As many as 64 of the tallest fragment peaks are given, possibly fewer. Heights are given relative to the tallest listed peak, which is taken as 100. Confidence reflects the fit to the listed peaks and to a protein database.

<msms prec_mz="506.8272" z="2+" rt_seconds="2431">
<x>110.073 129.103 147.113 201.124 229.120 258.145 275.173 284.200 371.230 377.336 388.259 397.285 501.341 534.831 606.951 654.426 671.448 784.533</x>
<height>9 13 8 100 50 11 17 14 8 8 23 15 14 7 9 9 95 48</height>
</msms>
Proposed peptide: DLIGLILQK
Reliability: almost certain
Modified residues: none; Theoretical neutral mass: 1011.6328 Da; Precursor mass error: +6.9 ppm; Share of listed intensity explained: 93%; Bond coverage: 6 of 8; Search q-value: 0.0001; Source protein: RNAP delta factor (DEACI_0385, A0A8S0W1R3); Observed mass: 1011.640 Da
Marked peaks:
| m/z | ion |
|---|---|
| 147.113 | y1 |
| 275.173 | y2 |
| 388.259 | y3 |
| 501.341 | y4 |
| 671.448 | y6 |
| 784.533 | y7 |
| 229.120 | b2 |
| 129.103 | y1-H2O |
| 258.145 | y2-NH3 |
| 371.230 | y3-NH3 |
| 654.426 | y6-NH3 |
| 201.124 | a2 |
| 284.200 | LIG internal |
| 397.285 | LIGL internal |

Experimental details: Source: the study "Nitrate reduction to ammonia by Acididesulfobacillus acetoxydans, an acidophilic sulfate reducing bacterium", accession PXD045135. The sample comes from Acididesulfobacillus acetoxydans. The sample: strain: DSM 29876; material: cells; medium: anoxic basal medium with glycerol and yeast extract; time: mid-exponential phase; treatment: nitrate as electron acceptor (20 mM nitrate). The protease here was trypsin. Fragmentation by HCD; spectra measured on Orbitrap Exploris 480.